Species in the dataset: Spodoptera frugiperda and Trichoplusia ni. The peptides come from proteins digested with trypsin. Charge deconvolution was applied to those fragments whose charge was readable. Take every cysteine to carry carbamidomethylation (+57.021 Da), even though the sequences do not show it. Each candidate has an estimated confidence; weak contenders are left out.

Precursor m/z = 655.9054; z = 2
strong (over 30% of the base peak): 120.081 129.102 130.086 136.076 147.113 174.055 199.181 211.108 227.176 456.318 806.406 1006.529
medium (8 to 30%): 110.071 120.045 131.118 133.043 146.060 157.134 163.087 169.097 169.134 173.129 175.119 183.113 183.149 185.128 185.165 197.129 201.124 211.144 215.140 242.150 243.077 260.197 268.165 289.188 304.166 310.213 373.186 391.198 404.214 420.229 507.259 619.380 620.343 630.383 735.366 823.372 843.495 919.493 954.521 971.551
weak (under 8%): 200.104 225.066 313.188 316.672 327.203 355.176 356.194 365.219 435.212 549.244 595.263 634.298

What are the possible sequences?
{"LLIQNVLLDAAK": "99%"}

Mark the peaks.
199.181 -> a2, 227.176 -> b2, 147.113 -> y1, 129.102 -> y1-H2O, 130.086 -> y1-NH3, 843.495 -> y8, 201.124 -> y2-NH3, 630.383 -> y6, 404.214 -> y4, 971.551 -> y9, 289.188 -> y3, 954.521 -> y9-NH3, 327.203 -> int. NVL, 356.194 -> int. IQN

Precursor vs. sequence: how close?
The deviation from the calculated m/z of 655.9057 is -0.5 ppm.

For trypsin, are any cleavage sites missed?
No missed cleavages.